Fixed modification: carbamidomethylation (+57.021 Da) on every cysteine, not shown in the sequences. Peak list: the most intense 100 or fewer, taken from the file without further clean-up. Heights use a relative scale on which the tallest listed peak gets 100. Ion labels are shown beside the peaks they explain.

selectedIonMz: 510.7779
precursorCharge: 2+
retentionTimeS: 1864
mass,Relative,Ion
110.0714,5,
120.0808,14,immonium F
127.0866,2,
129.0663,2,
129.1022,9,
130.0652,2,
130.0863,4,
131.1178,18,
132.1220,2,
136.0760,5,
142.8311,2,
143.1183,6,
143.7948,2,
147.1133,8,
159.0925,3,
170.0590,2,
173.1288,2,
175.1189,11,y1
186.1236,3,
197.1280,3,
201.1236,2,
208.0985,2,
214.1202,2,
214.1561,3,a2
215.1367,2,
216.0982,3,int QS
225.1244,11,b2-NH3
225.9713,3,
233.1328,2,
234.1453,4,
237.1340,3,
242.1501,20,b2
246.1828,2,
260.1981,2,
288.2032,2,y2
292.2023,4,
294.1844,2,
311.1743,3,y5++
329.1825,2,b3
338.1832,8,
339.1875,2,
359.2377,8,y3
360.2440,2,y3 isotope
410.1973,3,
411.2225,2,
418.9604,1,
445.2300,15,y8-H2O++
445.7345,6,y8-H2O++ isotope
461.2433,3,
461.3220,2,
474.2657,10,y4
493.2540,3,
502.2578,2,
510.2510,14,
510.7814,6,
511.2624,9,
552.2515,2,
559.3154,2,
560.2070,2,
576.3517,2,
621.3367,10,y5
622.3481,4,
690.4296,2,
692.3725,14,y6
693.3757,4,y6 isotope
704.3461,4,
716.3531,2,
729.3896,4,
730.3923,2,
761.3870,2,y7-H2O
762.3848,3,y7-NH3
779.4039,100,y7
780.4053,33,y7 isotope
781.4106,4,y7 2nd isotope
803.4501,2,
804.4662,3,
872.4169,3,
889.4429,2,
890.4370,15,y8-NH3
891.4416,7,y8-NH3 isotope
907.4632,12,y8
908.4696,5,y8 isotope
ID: IQSAFDALR (secure)
Error: +1.2 ppm
Cleavages seen: 8 of 8
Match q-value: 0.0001
Order not fixed by the main ion series: none

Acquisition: The sample originates from Scophthalmus maximus. Experimental condition: material: liver lipid droplets; time: 48 hours post-injection; treatment: PBS injection (control). Digest: trypsin. MS2 spectra: HCD, acquired on Q Exactive HF.